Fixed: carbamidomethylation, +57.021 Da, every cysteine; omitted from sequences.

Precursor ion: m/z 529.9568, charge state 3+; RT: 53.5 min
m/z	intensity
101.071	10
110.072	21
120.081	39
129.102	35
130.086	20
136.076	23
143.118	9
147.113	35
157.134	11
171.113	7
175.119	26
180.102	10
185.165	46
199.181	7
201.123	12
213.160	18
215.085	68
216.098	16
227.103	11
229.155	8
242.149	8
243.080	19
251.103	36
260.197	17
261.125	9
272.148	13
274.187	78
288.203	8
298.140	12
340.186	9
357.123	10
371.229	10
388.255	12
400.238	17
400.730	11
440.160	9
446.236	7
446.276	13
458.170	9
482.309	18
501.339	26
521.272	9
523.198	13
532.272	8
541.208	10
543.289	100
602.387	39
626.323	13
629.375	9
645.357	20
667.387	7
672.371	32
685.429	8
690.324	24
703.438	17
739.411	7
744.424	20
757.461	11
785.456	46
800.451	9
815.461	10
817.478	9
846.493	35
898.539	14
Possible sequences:
1. KLGFPEIIM[+15.9949]PGDVR 0.99
Modified residues: oxidation on M9; Mass error: -0.3 ppm; Matched intensity: 34%; Bonds covered: 8 of 13; Organism: Mus musculus; Precursor neutral mass: 1586.849 Da; Residues whose order the peaks leave open: K1-F4, P5-E6, G11-D12
Assignments: 175.119: y1 +R, 274.187: y2 +V, 446.236: y4 +GD, 543.289: y5 +P, 272.148: y5++, 690.324: y6 +M[+15.9949], 446.276: b4, 672.371: b6 +PE, 785.456: b7 +I, 898.539: b8 +I, 626.323: y6-CH4SO, 739.411: y7-CH4SO, 757.461: a7, 340.186: PEI internal, 120.081: imm F

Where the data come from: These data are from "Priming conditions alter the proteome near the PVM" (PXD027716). Material from Mus musculus was analysed. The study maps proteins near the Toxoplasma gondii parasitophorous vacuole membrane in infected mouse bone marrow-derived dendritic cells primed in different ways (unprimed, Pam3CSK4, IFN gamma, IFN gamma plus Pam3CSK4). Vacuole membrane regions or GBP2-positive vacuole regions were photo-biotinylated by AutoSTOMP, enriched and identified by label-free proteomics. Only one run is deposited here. Experimental condition: strain: T. gondii ME49 expressing GFP and luciferase; material: bone marrow-derived dendritic cells; treatment: Toxoplasma gondii infection; time: 2 h post-infection. Digest: trypsin. The instrument in this experiment was Q Exactive HF; ions were fragmented by HCD.